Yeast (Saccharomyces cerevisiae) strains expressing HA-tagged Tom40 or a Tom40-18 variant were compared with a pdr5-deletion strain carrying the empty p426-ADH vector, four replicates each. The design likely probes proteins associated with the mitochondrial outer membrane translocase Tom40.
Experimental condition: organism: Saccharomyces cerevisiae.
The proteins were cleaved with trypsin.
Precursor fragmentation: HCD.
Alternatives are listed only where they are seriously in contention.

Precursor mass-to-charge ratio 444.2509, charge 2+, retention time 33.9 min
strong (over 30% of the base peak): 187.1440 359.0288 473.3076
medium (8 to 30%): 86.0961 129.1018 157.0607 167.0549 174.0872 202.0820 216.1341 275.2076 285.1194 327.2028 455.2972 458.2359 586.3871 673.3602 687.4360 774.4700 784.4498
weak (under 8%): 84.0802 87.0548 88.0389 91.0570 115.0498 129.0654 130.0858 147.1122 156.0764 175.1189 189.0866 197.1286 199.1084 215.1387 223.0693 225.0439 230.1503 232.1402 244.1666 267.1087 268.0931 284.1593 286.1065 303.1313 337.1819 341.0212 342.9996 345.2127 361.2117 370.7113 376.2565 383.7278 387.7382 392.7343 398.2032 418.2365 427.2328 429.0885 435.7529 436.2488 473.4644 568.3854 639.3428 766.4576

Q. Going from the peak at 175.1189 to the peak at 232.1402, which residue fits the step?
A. It works out to 57.0213, which fits glycine (G) (residue mass 57.0215).

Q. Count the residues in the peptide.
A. Number of residues: 8.

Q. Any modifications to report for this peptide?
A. No, none to report.

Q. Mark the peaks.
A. a2 (187.1440) | y6 (673.3602) | y4 (458.2359) | imm L/I (86.0961) | b2 (215.1387) | y2 (232.1402) | b3-H2O (284.1593) | y1 (175.1189) | imm K-NH3 (84.0802) | y6²⁺ (337.1819) | b2-H2O (197.1286)

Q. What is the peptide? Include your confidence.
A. TISKPEGR 90%

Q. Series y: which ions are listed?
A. y1, y2, y4 and y6.